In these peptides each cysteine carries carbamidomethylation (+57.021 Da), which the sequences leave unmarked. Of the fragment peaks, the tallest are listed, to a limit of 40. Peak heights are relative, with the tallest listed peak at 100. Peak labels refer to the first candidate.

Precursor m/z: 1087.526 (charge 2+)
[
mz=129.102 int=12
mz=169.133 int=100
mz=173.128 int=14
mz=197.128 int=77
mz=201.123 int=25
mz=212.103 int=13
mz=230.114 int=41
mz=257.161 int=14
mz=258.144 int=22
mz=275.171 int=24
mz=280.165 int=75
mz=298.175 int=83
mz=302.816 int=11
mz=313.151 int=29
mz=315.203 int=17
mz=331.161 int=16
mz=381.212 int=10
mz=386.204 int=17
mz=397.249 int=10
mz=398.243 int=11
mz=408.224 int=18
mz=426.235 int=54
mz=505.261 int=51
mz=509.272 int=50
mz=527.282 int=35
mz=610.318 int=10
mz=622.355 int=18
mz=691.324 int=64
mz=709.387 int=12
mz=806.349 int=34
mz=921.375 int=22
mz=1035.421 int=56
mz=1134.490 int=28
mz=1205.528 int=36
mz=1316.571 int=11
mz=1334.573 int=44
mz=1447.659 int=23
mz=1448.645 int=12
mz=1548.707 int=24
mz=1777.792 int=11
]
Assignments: y2 = 275.171, y4 = 505.261, y6 = 691.324, y7 = 806.349, y8 = 921.375, y9 = 1035.421, y10 = 1134.490, y11 = 1205.528, y12 = 1334.573, y13 = 1447.659, y14 = 1548.707, y16 = 1777.792, b2 = 201.123, b3 = 298.175, b4 = 397.249, y1-18 = 129.102, y2-18 = 257.161, y2-17 = 258.144, y3-18 = 386.204, y12-18 = 1316.571, b3-18 = 280.165, b7-18 = 709.387, a2 = 173.128, int(PV-28) = 169.133, int(PV) = 197.128, int(TQ-18) = 212.103, int(TQ) = 230.114, int(TQT-18) = 313.151, int(TQT) = 331.161, int(PVTQ) = 426.235, int(PVTQT) = 527.282
Possible peptides: {"VTPVTQTIEAVNDDGETEQK": "99%"}
Monoisotopic mass: 2173.0386 Da | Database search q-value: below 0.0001 | Protein match: Conjugal transfer protein (pilX9, B1VJ54) | Organism: Proteus mirabilis | Observed mass: 2173.037 Da | Stretches of unproven order: V1-T2, T5-Q6, G15-E16, T17-E18, Q19-K20

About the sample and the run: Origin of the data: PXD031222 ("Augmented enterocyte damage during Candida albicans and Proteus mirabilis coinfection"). The study's record names Candida albicans and Proteus mirabilis HI4320. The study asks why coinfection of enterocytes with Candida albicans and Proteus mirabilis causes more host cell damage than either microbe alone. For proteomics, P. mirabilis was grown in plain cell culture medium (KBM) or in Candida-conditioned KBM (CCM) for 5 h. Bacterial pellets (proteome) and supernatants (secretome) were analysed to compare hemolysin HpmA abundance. Experimental condition: strain: HI4320; medium: KBM cell culture medium; treatment: none (unconditioned medium); time: 5 h. Peptides were produced with trypsin as the protease. Run on Q Exactive HF.